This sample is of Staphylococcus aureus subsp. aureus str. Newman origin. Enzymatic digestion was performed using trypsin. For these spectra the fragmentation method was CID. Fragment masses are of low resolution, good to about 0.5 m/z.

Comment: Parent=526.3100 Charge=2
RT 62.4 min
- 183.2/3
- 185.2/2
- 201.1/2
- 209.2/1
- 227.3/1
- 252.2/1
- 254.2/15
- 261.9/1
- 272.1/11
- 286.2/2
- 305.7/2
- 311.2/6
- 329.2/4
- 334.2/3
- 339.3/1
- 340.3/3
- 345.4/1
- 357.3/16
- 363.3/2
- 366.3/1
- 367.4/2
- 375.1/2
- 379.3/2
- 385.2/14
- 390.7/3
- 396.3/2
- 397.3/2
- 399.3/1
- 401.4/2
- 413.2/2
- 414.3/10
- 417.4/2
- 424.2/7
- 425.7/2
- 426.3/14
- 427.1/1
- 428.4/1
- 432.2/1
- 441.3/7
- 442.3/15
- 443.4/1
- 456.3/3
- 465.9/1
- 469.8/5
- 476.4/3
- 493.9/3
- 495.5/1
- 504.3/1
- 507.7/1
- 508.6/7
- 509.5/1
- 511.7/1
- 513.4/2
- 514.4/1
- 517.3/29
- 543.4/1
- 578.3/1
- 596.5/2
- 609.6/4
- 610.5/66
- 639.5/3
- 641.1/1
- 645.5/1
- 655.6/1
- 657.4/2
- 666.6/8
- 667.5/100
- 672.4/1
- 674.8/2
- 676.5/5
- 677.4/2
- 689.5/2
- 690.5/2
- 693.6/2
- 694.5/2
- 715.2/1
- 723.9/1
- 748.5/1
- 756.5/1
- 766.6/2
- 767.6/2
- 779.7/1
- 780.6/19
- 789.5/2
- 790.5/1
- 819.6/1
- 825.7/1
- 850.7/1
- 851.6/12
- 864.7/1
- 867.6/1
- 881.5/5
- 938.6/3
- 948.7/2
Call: LSALGPGGLTR(+10) - almost certain
Calculated monoisotopic mass: 1050.6061 Da | Mass error: -0.6 ppm | Intensity explained: 67% | Cleavages seen: 8 of 10 | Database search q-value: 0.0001 | Taxon: Staphylococcus aureus
Peak annotations: 183.2 is b_2-H2O; 201.1 is b_2; 254.2 is b_3-H2O; 272.1 is b_3; 286.2 is y_2; 357.3 is a_4; 385.2 is b_4; 414.3 is a_5; 426.3 is y_9^2; 442.3 is b_5; 443.4 is b_5 M+1; 456.3 is y_4; 513.4 is y_5; 514.4 is y_5 M+1; 517.3 is precursor-H2O^2; 610.5 is y_6; 667.5 is y_7; 780.6 is y_8; 851.6 is y_9; 938.6 is y_10